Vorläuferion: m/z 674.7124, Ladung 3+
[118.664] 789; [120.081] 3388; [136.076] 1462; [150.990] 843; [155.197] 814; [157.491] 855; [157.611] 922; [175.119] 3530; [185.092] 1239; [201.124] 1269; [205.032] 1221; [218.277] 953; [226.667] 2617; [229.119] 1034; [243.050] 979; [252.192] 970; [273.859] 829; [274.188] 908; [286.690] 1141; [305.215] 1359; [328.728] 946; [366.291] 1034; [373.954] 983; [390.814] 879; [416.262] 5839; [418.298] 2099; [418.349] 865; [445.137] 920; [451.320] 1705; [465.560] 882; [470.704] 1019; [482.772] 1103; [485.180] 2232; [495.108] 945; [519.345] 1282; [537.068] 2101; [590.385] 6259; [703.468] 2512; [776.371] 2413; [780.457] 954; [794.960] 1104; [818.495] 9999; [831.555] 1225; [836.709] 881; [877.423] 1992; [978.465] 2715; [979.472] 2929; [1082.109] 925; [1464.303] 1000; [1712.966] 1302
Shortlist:
* [TMTpro]-LTAIDILTTCAADIQR (very high)
Mods: a TMTpro tag on the N-terminus; Formula: C81[13C]7H153N21[15N]2O28S; Monoisotopic mass: 2021.1152 Da; Intensity explained: 51%; Bonds covered: 10 of 15; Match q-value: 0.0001
Peak labels:
y1: 175.12
int. ID-CO: 201.12
int. ID: 229.12
whole tag: 305.22
y3: 416.26
b1: 418.30
b2: 519.35
b3: 590.39
b4: 703.47
y7: 776.37
b5: 818.50
y8: 877.42
y9: 978.47
y9 iso1: 979.47

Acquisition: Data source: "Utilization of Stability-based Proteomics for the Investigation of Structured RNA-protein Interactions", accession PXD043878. The material is from Homo sapiens. Sample details: strain: LNCaP; material: nuclear lysate. The sample was digested using trypsin. Recorded with HCD fragmentation (instrument: Orbitrap Exploris 480).